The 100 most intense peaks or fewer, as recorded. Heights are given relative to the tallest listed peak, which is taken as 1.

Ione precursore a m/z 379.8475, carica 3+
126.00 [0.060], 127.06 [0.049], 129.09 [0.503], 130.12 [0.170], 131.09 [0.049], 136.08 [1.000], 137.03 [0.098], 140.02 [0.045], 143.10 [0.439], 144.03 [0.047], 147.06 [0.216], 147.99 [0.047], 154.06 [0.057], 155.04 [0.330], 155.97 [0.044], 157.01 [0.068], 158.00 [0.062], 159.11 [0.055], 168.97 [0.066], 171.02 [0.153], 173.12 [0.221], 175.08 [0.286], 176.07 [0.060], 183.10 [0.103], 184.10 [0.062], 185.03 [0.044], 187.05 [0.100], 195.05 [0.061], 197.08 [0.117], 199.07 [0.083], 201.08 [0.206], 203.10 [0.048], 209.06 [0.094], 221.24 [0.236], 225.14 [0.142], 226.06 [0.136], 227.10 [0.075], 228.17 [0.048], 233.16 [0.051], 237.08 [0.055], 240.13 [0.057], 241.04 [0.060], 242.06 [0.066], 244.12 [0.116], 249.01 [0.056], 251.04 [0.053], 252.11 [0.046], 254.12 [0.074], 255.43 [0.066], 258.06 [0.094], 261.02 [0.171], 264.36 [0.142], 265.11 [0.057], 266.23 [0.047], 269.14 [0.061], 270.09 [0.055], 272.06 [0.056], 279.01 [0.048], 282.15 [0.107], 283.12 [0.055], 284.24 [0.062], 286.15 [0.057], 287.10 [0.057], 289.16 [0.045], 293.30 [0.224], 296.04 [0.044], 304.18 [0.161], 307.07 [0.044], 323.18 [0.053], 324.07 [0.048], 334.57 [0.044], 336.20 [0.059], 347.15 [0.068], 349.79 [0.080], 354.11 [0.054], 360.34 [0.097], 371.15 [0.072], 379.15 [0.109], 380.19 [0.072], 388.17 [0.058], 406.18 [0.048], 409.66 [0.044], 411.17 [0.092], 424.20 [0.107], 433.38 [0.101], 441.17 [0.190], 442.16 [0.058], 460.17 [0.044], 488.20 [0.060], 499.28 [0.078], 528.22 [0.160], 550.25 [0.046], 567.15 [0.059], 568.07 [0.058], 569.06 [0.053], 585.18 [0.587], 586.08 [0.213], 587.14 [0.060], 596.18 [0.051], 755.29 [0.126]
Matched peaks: 175.08 y1, 304.18 y2, 441.17 y3, 528.22 y4, 585.18 y5, 293.30 y5^2, 755.29 y7, 183.10 b2, 254.12 b3, 286.15 y2-18, 424.20 y3-17, 155.04 a2, 442.16 y3+i, 586.08 y5+i
Peptide: [Dehydrated]-EAAEGLGSHER
ID confidence: confident, 99%
PTMs: dehydration on the N-terminus | Calculated monoisotopic mass: 1136.5210 Da | Explained intensity: 24% | Organism: Rattus norvegicus | Precursor neutral mass: 1136.521 Da | Order taken from the database: E1-A2, G5-L6

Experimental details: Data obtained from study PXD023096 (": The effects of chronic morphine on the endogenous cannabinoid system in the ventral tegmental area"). Origin (species): Rattus norvegicus. Conditions of this sample: strain: Sprague Dawley; material: ventral tegmental area tissue; extract: RIPA lysate, SDS-PAGE in-gel trypsin digest. Data were collected on Orbitrap Fusion Lumos. The fragment scans are low resolution (about ±0.5 m/z).